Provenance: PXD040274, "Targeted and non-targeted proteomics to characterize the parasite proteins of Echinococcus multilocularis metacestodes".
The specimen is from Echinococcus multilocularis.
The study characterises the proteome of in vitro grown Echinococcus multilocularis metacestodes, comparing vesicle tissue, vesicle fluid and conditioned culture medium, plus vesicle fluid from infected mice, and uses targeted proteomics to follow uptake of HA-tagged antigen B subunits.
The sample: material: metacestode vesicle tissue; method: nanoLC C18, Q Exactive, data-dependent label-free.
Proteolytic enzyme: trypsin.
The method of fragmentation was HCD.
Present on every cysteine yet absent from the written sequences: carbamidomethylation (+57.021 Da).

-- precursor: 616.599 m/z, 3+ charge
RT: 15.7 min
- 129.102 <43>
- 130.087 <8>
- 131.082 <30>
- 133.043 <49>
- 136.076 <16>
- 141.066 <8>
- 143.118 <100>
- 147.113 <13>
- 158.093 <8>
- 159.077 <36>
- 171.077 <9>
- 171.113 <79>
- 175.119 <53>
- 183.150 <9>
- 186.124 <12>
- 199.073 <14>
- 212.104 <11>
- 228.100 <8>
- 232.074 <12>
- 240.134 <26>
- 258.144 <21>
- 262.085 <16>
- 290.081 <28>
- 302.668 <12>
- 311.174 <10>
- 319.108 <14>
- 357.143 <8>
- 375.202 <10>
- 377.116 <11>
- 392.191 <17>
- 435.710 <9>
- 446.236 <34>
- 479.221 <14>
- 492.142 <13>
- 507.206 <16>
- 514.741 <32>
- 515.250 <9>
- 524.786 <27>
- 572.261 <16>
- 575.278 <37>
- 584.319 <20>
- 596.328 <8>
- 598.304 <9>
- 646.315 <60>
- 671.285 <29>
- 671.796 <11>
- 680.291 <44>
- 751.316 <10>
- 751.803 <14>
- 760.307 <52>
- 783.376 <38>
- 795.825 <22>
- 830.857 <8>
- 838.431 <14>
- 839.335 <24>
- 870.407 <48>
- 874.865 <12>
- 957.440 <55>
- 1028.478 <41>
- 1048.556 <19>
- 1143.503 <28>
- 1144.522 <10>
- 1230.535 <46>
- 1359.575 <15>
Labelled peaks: y1 175.119 | y3 375.202 | y4 446.236 | y5 575.278 | y6 646.315 | y7 783.376 | y7 2+ 392.191 | y8 870.407 | y8 2+ 435.710 | y9 957.440 | y9 2+ 479.221 | y10 1028.478 | y10 2+ 514.741 | y11 1143.503 | y11 2+ 572.261 | y12 1230.535 | y13 1359.575 | y13 2+ 680.291 | y14 2+ 760.307 | y15 2+ 795.825 | y16 2+ 839.335 | y17 2+ 874.865 | b2 171.113 | b3 258.144 | y1-NH3 158.093 | y13-H2O 2+ 671.285 | b3-H2O 240.134 | b4-H2O 311.174 | a2 143.118 | int(AS-CO) 131.082 | int(AS-H2O) 141.066 | int(AS) 159.077 | int(AC) 232.074 | int(CE-CO) 262.085 | int(CE) 290.081 | int(SAC) 319.108 | int(CES) 377.116 | int(CESD) 492.142 | immonium C(cam) 133.043
Possible sequences:
#1 VASACESDASSHAEAAER: near certain, 99%
Formula: C71H114N24O32S
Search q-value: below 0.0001
Protein: E3 ubiquitin-protein ligase E3D (EmuJ_000902800, A0A068Y9B5)
Location: 289-306
Organism: Echinococcus multilocularis
Precursor neutral mass: 1846.775 Da
Stretches of unproven order: A16-E17